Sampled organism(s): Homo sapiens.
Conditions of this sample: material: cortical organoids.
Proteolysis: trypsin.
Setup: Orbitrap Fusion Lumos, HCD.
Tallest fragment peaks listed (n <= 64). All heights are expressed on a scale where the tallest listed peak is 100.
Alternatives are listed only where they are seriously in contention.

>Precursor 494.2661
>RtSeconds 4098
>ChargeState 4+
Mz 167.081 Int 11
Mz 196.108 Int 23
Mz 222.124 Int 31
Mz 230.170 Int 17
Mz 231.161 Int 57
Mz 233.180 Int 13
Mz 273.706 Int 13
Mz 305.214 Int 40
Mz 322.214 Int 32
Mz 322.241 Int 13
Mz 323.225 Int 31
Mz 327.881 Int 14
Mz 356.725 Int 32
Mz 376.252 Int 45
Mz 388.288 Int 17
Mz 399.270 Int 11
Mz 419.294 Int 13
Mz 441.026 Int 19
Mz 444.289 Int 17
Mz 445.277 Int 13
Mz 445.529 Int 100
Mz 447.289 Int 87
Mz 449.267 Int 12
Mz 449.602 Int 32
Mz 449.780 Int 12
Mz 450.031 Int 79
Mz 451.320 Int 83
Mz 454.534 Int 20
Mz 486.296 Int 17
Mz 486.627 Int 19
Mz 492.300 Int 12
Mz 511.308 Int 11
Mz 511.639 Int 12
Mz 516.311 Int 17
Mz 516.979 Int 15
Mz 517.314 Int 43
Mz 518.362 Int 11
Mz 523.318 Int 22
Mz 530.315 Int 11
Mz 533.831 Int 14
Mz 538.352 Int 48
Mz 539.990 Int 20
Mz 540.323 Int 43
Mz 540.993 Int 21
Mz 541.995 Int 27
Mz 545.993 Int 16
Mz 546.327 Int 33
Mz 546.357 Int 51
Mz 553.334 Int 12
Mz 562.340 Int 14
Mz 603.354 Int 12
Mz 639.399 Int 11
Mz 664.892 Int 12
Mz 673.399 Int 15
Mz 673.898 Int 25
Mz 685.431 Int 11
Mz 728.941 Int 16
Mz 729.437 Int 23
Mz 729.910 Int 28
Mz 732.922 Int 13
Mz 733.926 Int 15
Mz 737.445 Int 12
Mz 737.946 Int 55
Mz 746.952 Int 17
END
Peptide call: (tmtpro)-RLS(ph)SLRAS(ph)TSK(tmtpro) (0.45); else (tmtpro)-RLS(ph)S(ph)LRASTSK(tmtpro) (0.35)
Source protein: Small ribosomal subunit protein eS6 (RPS6, P62753)
Position in protein: 233-243
Taxon: Homo sapiens
Fragment annotation for the leading candidate: 231.16 (b1 2+); 305.21 (whole tag); 322.21 (b3-H3PO4 2+); 451.32 (y1); 538.35 (y2); 639.40 (y3)